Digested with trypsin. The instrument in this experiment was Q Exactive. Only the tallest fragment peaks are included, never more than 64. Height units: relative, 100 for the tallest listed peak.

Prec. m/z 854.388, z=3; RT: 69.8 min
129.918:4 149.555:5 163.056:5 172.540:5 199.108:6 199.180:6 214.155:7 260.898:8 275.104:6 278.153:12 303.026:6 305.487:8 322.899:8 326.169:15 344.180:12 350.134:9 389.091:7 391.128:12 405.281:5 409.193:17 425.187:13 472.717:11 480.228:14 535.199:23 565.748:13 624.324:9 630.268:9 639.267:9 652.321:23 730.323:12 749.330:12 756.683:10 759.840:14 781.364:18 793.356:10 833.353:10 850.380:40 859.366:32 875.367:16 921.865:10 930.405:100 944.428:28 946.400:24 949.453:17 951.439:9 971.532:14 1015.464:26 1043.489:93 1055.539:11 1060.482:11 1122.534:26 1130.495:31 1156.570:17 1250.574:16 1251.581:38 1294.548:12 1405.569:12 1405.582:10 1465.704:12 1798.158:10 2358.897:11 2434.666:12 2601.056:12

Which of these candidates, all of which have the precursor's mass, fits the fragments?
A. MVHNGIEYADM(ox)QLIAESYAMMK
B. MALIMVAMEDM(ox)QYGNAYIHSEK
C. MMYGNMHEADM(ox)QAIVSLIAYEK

Candidate A: MVHNGIEYADM(ox)QLIAESYAMMK.

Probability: 99%
Peak annotations: {"930.41": "y8+", "1043.49": "y9+", "859.37": "y7+", "1130.50": "b10+", "944.43": "b8+", "1015.46": "b9+", "652.32": "b6+", "781.36": "b7+", "409.19": "y3+", "1156.57": "y10+", "759.84": "b13++", "480.23": "y4+", "565.75": "b10++", "278.15": "y2+", "391.13": "internal DM(ox)Q", "730.32": "y6+", "472.72": "b8++", "1405.58": "b12+", "624.32": "a6+", "639.27": "b11++", "350.13": "internal YAD"}